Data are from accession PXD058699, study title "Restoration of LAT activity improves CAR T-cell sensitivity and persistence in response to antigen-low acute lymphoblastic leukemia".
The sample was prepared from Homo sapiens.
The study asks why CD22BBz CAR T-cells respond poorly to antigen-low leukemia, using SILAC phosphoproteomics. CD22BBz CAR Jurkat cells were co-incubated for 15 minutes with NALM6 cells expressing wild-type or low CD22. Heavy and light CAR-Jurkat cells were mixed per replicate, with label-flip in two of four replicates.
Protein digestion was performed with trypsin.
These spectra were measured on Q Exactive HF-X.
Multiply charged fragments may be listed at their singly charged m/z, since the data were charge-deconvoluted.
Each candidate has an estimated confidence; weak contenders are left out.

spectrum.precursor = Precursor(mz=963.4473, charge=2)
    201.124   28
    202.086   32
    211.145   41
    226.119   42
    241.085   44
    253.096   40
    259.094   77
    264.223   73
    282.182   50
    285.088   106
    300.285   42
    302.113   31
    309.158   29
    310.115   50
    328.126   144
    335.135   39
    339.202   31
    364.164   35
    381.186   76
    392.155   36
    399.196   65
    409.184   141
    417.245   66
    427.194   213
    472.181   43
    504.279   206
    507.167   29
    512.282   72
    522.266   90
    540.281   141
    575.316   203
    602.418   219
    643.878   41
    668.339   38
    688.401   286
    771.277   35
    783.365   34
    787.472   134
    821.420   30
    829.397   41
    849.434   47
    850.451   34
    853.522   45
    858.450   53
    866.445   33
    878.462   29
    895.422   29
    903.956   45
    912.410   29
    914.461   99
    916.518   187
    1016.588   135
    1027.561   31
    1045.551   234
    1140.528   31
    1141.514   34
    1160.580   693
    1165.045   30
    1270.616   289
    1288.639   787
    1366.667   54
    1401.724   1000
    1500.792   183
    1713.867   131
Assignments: y3 +LER (417.245), y4 +S (504.279), y5 +A (575.316), y6 +L (688.401), y7 +V (787.472), y8 +E (916.518), y9 +E (1045.551), y10 +D (1160.580), y11 +Q (1288.639), y12 +L (1401.724), y13 +V (1500.792), b3 +GGS (202.086), y11-18 (1270.616), y16-98 (1713.867), b5-98 (328.126), b6-98 (427.194), b6-18 (507.167), b7-98 (540.281), b8-98 (668.339), b9-98 (783.365), b10-98 (912.410), b12-98 (1140.528), parent-98^2 (914.461), int(SL) (201.124), int(EE-18) (241.085), int(EE) (259.094), b12-98+i (1141.514)
Suggested sequence: GGSGS(+79.97)VLQDEEVLASLER
How sure: 75%
Next best: GGS(+79.97)GSVLQDEEVLASLER, probability 25%
Too few site-determining ions to place the modification firmly.
Source protein: Ubiquitin-associated protein 1 (UBAP1, Q9NZ09)
Position in protein: 203-220
Measured neutral mass: 1924.880 Da